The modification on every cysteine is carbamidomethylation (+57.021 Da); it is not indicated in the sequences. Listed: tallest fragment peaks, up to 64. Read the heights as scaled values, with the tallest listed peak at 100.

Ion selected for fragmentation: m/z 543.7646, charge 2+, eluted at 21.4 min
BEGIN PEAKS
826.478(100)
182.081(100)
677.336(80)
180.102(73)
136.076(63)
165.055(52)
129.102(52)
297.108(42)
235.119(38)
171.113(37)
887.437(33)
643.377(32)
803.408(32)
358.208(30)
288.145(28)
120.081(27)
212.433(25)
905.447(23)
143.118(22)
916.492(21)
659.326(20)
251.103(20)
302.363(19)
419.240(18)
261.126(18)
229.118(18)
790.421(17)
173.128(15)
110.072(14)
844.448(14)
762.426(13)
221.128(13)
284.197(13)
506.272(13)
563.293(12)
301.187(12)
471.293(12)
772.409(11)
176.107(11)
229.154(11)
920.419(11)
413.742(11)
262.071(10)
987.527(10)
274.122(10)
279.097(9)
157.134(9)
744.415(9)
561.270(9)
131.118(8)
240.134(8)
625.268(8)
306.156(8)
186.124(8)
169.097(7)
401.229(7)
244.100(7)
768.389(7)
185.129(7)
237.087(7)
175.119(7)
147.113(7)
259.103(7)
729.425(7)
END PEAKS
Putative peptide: HPAISGNLDY (prob. 0.99)
Mass error: +0.4 ppm; Order not fixed by the main ion series: H1-P2
Interpreted peaks:
m/z 182.081: y1+
m/z 297.108: y2+
m/z 235.119: b2+
m/z 306.156: b3+
m/z 419.240: b4+
m/z 506.272: b5+
m/z 563.293: b6+
m/z 677.336: b7+
m/z 790.421: b8+
m/z 905.447: b9+
m/z 279.097: y2-H2O+
m/z 288.145: b3-H2O+
m/z 401.229: b4-H2O+
m/z 659.326: b7-H2O+
m/z 772.409: b8-H2O+
m/z 887.437: b9-H2O+
m/z 762.426: a8+
m/z 259.103: int SGN
m/z 110.072: immonium H
m/z 136.076: immonium Y

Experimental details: Species: Legionella pneumophila. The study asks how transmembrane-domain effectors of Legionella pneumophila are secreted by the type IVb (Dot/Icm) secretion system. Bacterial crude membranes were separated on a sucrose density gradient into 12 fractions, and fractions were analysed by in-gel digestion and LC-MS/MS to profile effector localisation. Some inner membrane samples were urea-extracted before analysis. The digesting enzyme was trypsin. Instrument used: Q Exactive. Fragmentation used: HCD.